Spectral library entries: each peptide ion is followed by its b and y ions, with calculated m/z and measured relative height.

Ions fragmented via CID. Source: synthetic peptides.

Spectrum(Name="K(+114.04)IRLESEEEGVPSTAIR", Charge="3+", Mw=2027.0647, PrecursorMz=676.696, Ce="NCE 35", mass=np.array([644.373, 692.857, 643.323, 322.690, 614.812, 800.462, 743.441, 550.291, 835.423, 547.320, 637.815, 1384.707, 359.240, 741.383, 460.288, 512.330, 529.777, 594.299, 754.457, 870.942, 927.484, 929.505, 970.532, 356.229, 372.224, 421.248, 485.769, 625.414, 784.899, 836.929, 841.489, 893.471]), RelativeIntensity=np.array([100, 87, 26, 15, 15, 11, 8, 7, 7, 4, 4, 4, 3, 3, 2, 2, 2, 2, 2, 2, 2, 2, 2, 1, 1, 1, 1, 1, 1, 1, 1, 1]), annotation=["y(6)", "b(11)^2", "b(10)^2", "y(6)^2", "b(9)^2", "y(8)", "y(7)", "b(8)^2", "b(14)^2", "y(5)", "y(12)^2", "b(11)", "y(3)", "b(12)^2", "y(4)", "b(3)", "y(10)^2", "y(11)^2", "b(5)", "b(15)^2", "b(16)^2", "y(9)", "b(7)", "b(2)", "y(7)^2", "b(6)^2", "b(7)^2", "b(4)", "b(13)^2", "y(15)^2", "b(6)", "y(16)^2"])

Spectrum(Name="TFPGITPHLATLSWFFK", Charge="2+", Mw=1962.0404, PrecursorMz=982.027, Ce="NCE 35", mass=np.array([857.969, 1346.726, 1447.773, 964.525, 999.530, 625.351, 714.361, 928.493, 1249.673, 617.329, 673.866, 724.390, 931.504, 1035.562, 1112.614, 1714.932]), RelativeIntensity=np.array([100, 17, 8, 3, 3, 2, 2, 2, 2, 1, 1, 1, 1, 1, 1, 1]), annotation=["y(15)^2", "y(11)", "y(12)", "b(9)", "y(8)", "b(12)^2", "y(5)", "y(7)", "y(10)", "b(6)", "y(11)^2", "y(12)^2", "y(16)^2", "b(10)", "y(9)", "y(15)"])

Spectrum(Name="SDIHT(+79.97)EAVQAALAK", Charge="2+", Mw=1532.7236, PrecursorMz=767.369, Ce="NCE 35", mass=np.array([666.340, 723.853, 609.798, 601.367, 700.435, 900.515, 933.371, 331.234, 1081.529, 453.209, 473.308, 834.303, 1203.504, 402.271, 1061.430, 602.256, 1132.467, 1316.588, 658.798, 771.472, 1387.625, 531.219, 566.737, 634.223, 1218.588, 386.240, 694.316, 218.150, 316.150, 417.655, 450.761, 467.189, 541.268]), RelativeIntensity=np.array([100, 70, 58, 35, 35, 27, 22, 19, 19, 17, 16, 16, 15, 12, 12, 11, 10, 10, 8, 8, 8, 6, 6, 6, 6, 4, 4, 3, 2, 2, 2, 2, 2]), annotation=["y(12)^2", "y(13)^2", "y(11)^2", "y(6)", "y(7)", "y(9)", "b(8)", "y(3)", "y(10)", "b(4)", "y(5)", "b(7)", "b(11)", "y(4)", "b(9)", "b(11)^2", "b(10)", "b(12)", "b(12)^2", "y(8)", "b(13)", "b(9)^2", "b(10)^2", "b(5)", "y(11)", "y(8)^2", "b(13)^2", "y(2)", "b(3)", "b(7)^2", "y(9)^2", "b(8)^2", "y(10)^2"])

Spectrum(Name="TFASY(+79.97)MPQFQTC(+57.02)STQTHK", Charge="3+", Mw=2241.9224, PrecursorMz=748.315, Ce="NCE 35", mass=np.array([997.910, 962.436, 918.876, 731.841, 249.123, 797.361, 320.160, 619.285, 650.222, 683.314, 861.388, 481.722, 701.358, 385.219, 545.751, 614.326, 781.263, 1006.374, 1071.445, 1090.495, 1237.563, 1462.674, 407.193, 513.278, 1048.916, 1153.442]), RelativeIntensity=np.array([100, 39, 29, 20, 14, 11, 6, 5, 4, 4, 4, 3, 3, 2, 2, 2, 2, 2, 2, 2, 2, 2, 1, 1, 1, 1]), annotation=["y(16)^2", "y(8)", "y(14)^2", "y(12)^2", "b(2)", "y(13)^2", "b(3)", "y(10)^2", "b(5)", "y(11)^2", "y(7)", "y(8)^2", "y(6)", "y(3)", "y(9)^2", "y(5)", "b(6)", "b(8)", "y(17)^2", "y(9)", "y(10)", "y(12)", "b(4)", "y(4)", "b(17)^2", "b(9)"])

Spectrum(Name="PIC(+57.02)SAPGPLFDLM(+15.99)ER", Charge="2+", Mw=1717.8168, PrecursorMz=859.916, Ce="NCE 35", mass=np.array([1190.587, 595.797, 529.244, 754.847, 371.175, 826.376, 1036.513, 564.281, 1261.625, 1348.657, 1093.535, 458.207, 631.316, 679.308, 811.389, 1155.550, 1508.687, 451.197, 626.297, 780.371, 893.455, 1040.523, 1544.712, 470.234, 547.271, 674.832, 683.318, 1268.634]), RelativeIntensity=np.array([100, 17, 16, 9, 6, 6, 6, 5, 5, 5, 4, 3, 3, 3, 3, 3, 3, 2, 2, 2, 2, 2, 2, 1, 1, 1, 1, 1]), annotation=["y(10)", "y(10)^2", "b(5)", "y(13)^2", "b(3)", "y(6)", "y(8)", "y(4)", "y(11)", "y(12)", "y(9)", "b(4)", "y(11)^2", "y(5)", "y(14)^2", "b(11)", "y(13)", "y(3)", "b(6)", "b(8)", "b(9)", "b(10)", "b(14)", "y(7)^2", "y(9)^2", "y(12)^2", "b(7)", "b(12)"])